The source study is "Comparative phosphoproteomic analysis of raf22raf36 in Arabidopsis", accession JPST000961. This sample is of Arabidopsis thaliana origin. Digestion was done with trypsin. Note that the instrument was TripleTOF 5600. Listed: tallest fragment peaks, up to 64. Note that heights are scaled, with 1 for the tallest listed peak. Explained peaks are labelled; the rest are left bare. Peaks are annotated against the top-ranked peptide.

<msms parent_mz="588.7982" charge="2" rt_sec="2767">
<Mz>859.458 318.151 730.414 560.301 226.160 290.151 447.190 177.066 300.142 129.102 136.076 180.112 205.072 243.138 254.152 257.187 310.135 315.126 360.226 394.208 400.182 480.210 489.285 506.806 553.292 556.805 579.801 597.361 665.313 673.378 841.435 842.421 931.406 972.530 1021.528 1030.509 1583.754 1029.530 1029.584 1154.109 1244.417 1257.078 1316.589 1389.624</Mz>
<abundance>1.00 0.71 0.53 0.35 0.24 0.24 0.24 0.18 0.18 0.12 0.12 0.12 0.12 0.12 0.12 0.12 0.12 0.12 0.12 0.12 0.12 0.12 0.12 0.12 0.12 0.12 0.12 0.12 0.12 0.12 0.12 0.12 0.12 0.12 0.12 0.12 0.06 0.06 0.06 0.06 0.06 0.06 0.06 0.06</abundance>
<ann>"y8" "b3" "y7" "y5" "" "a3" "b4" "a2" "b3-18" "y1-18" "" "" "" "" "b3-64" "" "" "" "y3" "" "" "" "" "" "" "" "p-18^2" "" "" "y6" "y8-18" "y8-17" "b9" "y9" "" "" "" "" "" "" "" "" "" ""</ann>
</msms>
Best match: M(ox)GIEGIAENVK
Conf.: 0.99
Modified residues: oxidation on M1
Molecular formula: C49H85N13O18S
Calculated monoisotopic mass: 1175.5856 Da
Error: -3.2 ppm
Explained intensity: 61%
Cleavages seen: 7 of 10
Precursor neutral mass: 1175.582 Da
Order not fixed by the main ion series: M1-G2, A7-E8, V10-K11